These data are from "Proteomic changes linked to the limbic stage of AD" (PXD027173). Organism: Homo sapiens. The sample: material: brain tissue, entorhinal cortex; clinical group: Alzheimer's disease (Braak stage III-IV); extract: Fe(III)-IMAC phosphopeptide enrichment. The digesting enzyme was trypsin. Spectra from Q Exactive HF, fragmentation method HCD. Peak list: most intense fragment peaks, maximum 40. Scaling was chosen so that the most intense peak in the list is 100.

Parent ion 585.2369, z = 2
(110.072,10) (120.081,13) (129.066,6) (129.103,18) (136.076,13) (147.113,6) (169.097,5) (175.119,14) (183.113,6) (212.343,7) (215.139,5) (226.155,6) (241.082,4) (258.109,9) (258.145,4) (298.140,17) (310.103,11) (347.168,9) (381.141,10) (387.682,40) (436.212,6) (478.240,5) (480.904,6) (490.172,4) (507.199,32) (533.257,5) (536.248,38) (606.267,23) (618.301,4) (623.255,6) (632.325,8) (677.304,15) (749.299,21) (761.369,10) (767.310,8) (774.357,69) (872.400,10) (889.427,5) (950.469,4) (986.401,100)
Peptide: LS(ph)DPAVC(cam)GDR - 99%
Mods: phosphorylation on S2 and carbamidomethylation on C7
Elemental formula: C43H73N14O20PS
Monoisotopic mass: 1168.4584 Da
Error: +0.7 ppm
Explained intensity: 46%
Cleavages seen: 6 of 9
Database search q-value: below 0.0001
Source protein: Syntaphilin (SNPH, O15079)
Species: Homo sapiens
Precursor neutral mass: 1168.459 Da
Order taken from the database: L1-D3, G8-D9
Ions assigned:
(110.072,10)(n/a) (120.081,13)(n/a) (129.066,6)(n/a) (129.103,18)(n/a) (136.076,13)(n/a) (147.113,6)(n/a) (169.097,5)(PA internal) (175.119,14)(y1) (183.113,6)(b2-H3PO4) (212.343,7)(n/a) (215.139,5)(n/a) (226.155,6)(n/a) (241.082,4)(n/a) (258.109,9)(n/a) (258.145,4)(n/a) (298.140,17)(b3-H3PO4) (310.103,11)(n/a) (347.168,9)(y3) (381.141,10)(n/a) (387.682,40)(y7++) (436.212,6)(n/a) (478.240,5)(n/a) (480.904,6)(n/a) (490.172,4)(y4-NH3) (507.199,32)(y4) (533.257,5)(n/a) (536.248,38)(precursor-H3PO4++) (606.267,23)(y5) (618.301,4)(n/a) (623.255,6)(n/a) (632.325,8)(n/a) (677.304,15)(y6) (749.299,21)(n/a) (761.369,10)(n/a) (767.310,8)(n/a) (774.357,69)(y7) (872.400,10)(n/a) (889.427,5)(n/a) (950.469,4)(n/a) (986.401,100)(n/a)